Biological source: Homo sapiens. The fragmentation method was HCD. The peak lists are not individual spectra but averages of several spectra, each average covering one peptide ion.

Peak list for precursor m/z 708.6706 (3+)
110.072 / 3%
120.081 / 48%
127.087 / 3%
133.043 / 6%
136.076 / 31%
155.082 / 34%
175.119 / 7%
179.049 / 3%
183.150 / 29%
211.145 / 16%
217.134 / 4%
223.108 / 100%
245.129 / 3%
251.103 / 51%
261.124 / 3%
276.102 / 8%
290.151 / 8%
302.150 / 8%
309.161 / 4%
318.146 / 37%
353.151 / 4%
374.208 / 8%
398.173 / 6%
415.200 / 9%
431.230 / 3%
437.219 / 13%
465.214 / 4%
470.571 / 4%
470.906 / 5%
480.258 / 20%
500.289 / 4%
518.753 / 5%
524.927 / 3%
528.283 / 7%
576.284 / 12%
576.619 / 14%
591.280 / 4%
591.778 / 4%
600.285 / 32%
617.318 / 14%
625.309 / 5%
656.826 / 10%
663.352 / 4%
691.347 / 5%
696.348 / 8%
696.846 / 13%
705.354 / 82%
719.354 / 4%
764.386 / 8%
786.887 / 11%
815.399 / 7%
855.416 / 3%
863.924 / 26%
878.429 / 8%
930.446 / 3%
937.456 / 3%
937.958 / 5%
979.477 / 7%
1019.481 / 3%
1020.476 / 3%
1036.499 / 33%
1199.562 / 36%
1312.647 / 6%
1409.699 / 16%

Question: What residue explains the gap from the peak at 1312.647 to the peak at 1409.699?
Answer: The gap equals 97.052 and corresponds to proline (P), which has a residue mass of 97.053.

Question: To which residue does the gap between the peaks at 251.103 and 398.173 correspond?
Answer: The distance between the peaks is 147.070, which fits the residue mass of phenylalanine (F), 147.068.

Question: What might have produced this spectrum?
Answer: {"SYFPGYPIYGTNFHGTFR": "high"}

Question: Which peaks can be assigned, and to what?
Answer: 175.119 is y1 | 480.258 is y4 | 617.318 is y5 | 309.161 is y5^2+ | 764.386 is y6 | 878.429 is y7 | 979.477 is y8 | 1036.499 is y9 | 518.753 is y9^2+ | 1199.562 is y10 | 600.285 is y10^2+ | 1312.647 is y11 | 656.826 is y11^2+ | 1409.699 is y12 | 705.354 is y12^2+ | 786.887 is y13^2+ | 815.399 is y14^2+ | 863.924 is y15^2+ | 576.284 is y15^3+ | 937.456 is y16^2+ | 625.309 is y16^3+ | 251.103 is b2 | 398.173 is b3 | 1019.481 is y9-NH3 | 591.280 is y10-H2O^2+ | 696.348 is y12-H2O^2+ | 696.846 is y12-NH3^2+ | 855.416 is y15-NH3^2+ | 223.108 is a2 | 127.087 is int. PG-CO | 155.082 is int. PG | 183.150 is int. PI-CO | 211.145 is int. PI | 217.134 is int. FP-CO | 245.129 is int. FP | 261.124 is int. YP | 302.150 is int. FPG | 318.146 is int. PGY | 374.208 is int. YPI | 415.200 is int. PGYP | 431.230 is int. GYPI | 465.214 is int. YFPG | 528.283 is int. PGYPI | 691.347 is int. PGYPIY | 110.072 is imm H | 120.081 is imm F | 136.076 is imm Y | 576.619 is y15^3+ isotope | 591.778 is y10-H2O^2+ isotope | 937.958 is y16^2+ isotope | 1020.476 is y9-NH3 isotope